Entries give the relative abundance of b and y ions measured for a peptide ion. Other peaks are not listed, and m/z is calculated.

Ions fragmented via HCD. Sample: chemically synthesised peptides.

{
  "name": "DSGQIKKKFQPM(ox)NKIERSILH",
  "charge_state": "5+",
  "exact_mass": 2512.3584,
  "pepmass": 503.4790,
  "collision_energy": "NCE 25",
  "m_z": [156.077, 203.066, 269.161, 313.193, 370.552, 388.146, 434.256, 443.261, 451.915, 516.795, 543.624, 555.325, 580.825, 586.322, 587.322, 629.021, 629.351, 671.719, 677.369, 709.414, 749.076, 757.420],
  "ab": [999, 851, 47, 112, 66, 114, 424, 286, 441, 94, 313, 327, 136, 348, 135, 131, 168, 138, 336, 112, 145, 101],
  "annotation": ["y1", "b2", "y2", "y5 2+", "y9 3+", "b4", "y7 2+", "b8 2+", "y11 3+", "b9 2+", "y13 3+", "y9 2+", "b10 2+", "y14 3+", "b15 3+", "y15 3+", "b11 2+", "y16 3+", "y11 2+", "y17 3+", "b19 3+", "b7"]
}

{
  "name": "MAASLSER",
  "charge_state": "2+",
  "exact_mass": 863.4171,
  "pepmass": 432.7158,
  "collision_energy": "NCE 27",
  "m_z": [175.119, 203.085, 274.122, 474.238, 504.278, 591.310, 662.347, 733.384],
  "ab": [354, 422, 107, 112, 173, 431, 999, 726],
  "annotation": ["y1", "b2", "b3", "b5", "y4", "y5", "y6", "y7"]
}

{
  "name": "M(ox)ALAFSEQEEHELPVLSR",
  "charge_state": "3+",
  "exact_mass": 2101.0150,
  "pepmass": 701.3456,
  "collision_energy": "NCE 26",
  "m_z": [175.119, 219.080, 332.164, 403.201, 475.775, 550.269, 571.356, 604.817, 668.846, 684.440, 733.368, 776.884, 813.483, 850.418, 885.936, 942.479, 950.542, 977.997, 1079.584],
  "ab": [39, 342, 383, 105, 29, 23, 137, 20, 54, 73, 53, 346, 59, 581, 999, 492, 52, 96, 23],
  "annotation": ["y1", "b2", "b3", "b4", "y8 2+", "b5", "y5", "y10 2+", "y11 2+", "y6", "y12 2+", "y13 2+", "y7", "y14 2+", "y15 2+", "y16 2+", "y8", "y17 2+", "y9"]
}

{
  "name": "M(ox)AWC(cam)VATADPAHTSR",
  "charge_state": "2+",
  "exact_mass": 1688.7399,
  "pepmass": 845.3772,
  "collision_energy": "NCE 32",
  "m_z": [175.119, 219.080, 262.151, 363.199, 405.159, 500.258, 565.190, 643.301, 664.258, 668.347, 735.295, 736.341, 783.374, 854.411, 955.459, 1026.496, 1125.565, 1285.595, 1471.675],
  "ab": [17, 115, 32, 61, 317, 60, 80, 43, 44, 999, 30, 46, 86, 119, 262, 506, 248, 249, 37],
  "annotation": ["y1", "b2", "y2", "y3", "b3", "y4", "b4", "y12 2+", "b5", "y6", "b6", "y13 2+", "y7", "y8", "y9", "y10", "y11", "y12", "y13"]
}

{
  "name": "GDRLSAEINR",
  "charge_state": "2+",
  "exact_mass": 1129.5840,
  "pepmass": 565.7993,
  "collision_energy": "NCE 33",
  "m_z": [173.056, 175.119, 289.162, 329.157, 365.180, 402.246, 442.241, 479.775, 529.273, 531.289, 537.289, 600.310, 602.326, 689.358, 729.353, 802.442, 842.437, 956.480],
  "ab": [107, 401, 56, 191, 16, 245, 26, 999, 58, 96, 23, 69, 146, 400, 403, 262, 119, 149],
  "annotation": ["b2", "y1", "y2", "b3", "b7 2+", "y3", "b4", "y8 2+", "b5", "y4", "y9 2+", "b6", "y5", "y6", "b7", "y7", "b8", "b9"]
}

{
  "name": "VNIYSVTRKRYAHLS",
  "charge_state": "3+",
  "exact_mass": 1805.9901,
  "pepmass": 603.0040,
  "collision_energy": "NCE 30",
  "m_z": [106.050, 110.071, 214.119, 219.134, 327.203, 356.193, 515.799, 566.323, 615.857, 659.373, 740.905, 746.394, 794.939, 797.447, 854.468],
  "ab": [37, 21, 630, 104, 77, 12, 13, 11, 42, 302, 949, 55, 565, 999, 987],
  "annotation": ["y1", "imm. H", "b2", "y2", "b3", "y3", "y8 2+", "y9 2+", "y10 2+", "y11 2+", "y12 2+", "y6", "b13 2+", "y13 2+", "y14 2+"]
}

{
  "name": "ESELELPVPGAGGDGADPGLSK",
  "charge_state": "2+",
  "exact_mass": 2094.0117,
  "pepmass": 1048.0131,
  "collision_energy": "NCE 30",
  "m_z": [217.082, 234.145, 346.124, 459.209, 501.303, 588.251, 599.789, 616.330, 697.849, 701.335, 744.389, 754.391, 798.388, 859.416, 897.456, 916.437, 973.458, 1044.496, 1101.517, 1198.570, 1297.638, 1394.691, 1507.775, 1636.818],
  "ab": [68, 69, 227, 252, 911, 365, 277, 58, 51, 193, 278, 33, 71, 51, 107, 31, 144, 27, 56, 999, 43, 690, 93, 26],
  "annotation": ["b2", "y2", "b3", "b4", "y5", "b5", "y14 2+", "y6", "y16 2+", "b6", "y8", "y17 2+", "b7", "y9", "b8", "y10", "y11", "y12", "y13", "y14", "y15", "y16", "y17", "y18"]
}